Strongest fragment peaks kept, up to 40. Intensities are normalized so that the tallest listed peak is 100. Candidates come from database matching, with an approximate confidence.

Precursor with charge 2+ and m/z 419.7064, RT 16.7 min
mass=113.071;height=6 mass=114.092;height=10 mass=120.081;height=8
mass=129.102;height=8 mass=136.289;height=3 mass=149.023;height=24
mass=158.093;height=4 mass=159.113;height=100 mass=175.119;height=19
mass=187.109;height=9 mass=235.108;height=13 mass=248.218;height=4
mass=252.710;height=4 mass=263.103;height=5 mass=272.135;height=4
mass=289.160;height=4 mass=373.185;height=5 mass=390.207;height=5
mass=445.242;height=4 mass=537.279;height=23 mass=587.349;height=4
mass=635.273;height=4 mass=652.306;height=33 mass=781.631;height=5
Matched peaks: 120.081 immonium F | 158.093 y(1)-NH3 | 159.113 a(2) | 175.119 y(1) | 187.109 b(2) | 235.108 internal-DF-CO | 263.103 internal-DF | 272.135 y(2)-NH3 | 289.160 y(2) | 373.185 y(3)-NH3 | 390.207 y(3) | 537.279 y(4) | 635.273 y(5)-NH3 | 652.306 y(5)
Candidate peptides:
1. SVDFTNR (secure, 98%)
Mods: none
Chemical formula: C35H55N11O13
Bond coverage: 5 of 6
Observed mass: 837.398 Da
Order taken from the database: S1-V2

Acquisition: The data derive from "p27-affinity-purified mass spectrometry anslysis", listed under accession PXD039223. Sample conditions: organism: Homo sapiens; strain: HEK293T; material: cells; genotype: overexpression of Flag-tagged p27 (CDKN1B); treatment: IgG control immunoprecipitation; extract: immunoprecipitate. Digestion was done with trypsin. Fragmentation: HCD; instrument: Q Exactive HF.